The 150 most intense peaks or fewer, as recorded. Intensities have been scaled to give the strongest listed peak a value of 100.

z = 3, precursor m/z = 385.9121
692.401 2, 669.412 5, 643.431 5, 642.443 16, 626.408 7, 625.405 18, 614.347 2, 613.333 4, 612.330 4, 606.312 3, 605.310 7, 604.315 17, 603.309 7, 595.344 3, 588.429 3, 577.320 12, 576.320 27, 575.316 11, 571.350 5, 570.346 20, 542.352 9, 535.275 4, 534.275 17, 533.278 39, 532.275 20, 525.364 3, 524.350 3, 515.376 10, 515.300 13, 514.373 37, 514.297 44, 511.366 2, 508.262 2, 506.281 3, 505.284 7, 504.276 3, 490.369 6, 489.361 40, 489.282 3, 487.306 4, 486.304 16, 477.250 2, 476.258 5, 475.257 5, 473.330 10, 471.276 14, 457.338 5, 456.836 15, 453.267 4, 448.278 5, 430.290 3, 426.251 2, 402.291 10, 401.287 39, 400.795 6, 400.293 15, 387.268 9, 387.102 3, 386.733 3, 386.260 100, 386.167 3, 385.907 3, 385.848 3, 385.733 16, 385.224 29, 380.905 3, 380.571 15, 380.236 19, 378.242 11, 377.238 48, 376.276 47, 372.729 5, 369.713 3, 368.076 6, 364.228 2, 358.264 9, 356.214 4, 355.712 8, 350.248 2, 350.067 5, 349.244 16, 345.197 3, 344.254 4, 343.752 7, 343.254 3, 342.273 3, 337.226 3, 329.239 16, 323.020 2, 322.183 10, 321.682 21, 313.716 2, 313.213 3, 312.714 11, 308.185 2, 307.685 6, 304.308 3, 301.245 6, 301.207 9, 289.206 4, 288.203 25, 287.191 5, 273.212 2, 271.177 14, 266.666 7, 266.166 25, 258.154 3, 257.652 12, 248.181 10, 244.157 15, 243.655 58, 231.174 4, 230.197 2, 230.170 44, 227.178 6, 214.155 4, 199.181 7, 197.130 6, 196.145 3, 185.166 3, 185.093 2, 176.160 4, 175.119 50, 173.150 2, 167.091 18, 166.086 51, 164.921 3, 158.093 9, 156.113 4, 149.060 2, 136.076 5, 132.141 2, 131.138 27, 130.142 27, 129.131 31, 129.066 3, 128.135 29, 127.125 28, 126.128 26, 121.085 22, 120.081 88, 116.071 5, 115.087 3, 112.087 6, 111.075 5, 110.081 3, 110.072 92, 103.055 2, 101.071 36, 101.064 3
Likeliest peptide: [+229.1629]-FHQLILR (99%)
Calculated mass: 1154.7127 Da | Share of listed intensity explained: 49% | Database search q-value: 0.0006 | Precursor neutral mass: 1154.714 Da | Order taken from the database: none
Fragment annotation: [(175.119, "y1"), (288.203, "y2"), (401.287, "y3"), (514.373, "y4"), (377.238, "b1"), (514.297, "b2"), (257.652, "b2++"), (321.682, "b3++"), (158.093, "y1-NH3"), (271.177, "y2-NH3"), (625.405, "y5-NH3"), (369.713, "b4-NH3++"), (426.251, "b5-NH3++"), (349.244, "a1"), (486.304, "a2"), (380.236, "prec-NH3+++"), (199.181, "int LI-CO"), (227.178, "int LI"), (101.071, "imm. Q"), (110.072, "imm. H"), (112.087, "imm. R-NH3"), (120.081, "imm. F"), (230.170, "whole tag"), (126.128, "reporter ion"), (127.125, "reporter ion"), (128.135, "reporter ion"), (129.131, "reporter ion"), (130.142, "reporter ion"), (131.138, "reporter ion"), (111.075, "imm. H iso1"), (121.085, "imm. F iso1"), (132.141, "reporter ion iso1"), (231.174, "whole tag iso1"), (258.154, "b2++ iso1"), (289.206, "y2 iso1"), (322.183, "b3++ iso1"), (350.248, "a1 iso1"), (378.242, "b1 iso1"), (380.571, "prec-NH3+++ iso1"), (380.905, "prec-NH3+++ iso2"), (402.291, "y3 iso1"), (487.306, "a2 iso1"), (515.300, "b2 iso1"), (515.376, "y4 iso1"), (626.408, "y5-NH3 iso1")]

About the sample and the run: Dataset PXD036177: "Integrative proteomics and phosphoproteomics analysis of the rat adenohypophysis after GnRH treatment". The material is from Rattus norvegicus. Sample conditions: material: adenohypophysis; multiplexed conditions: negative control and GnRH (gonadorelin) treated. Proteolysis: trypsin. For these measurements the instrument was Q Exactive HF and fragmentation was done by HCD.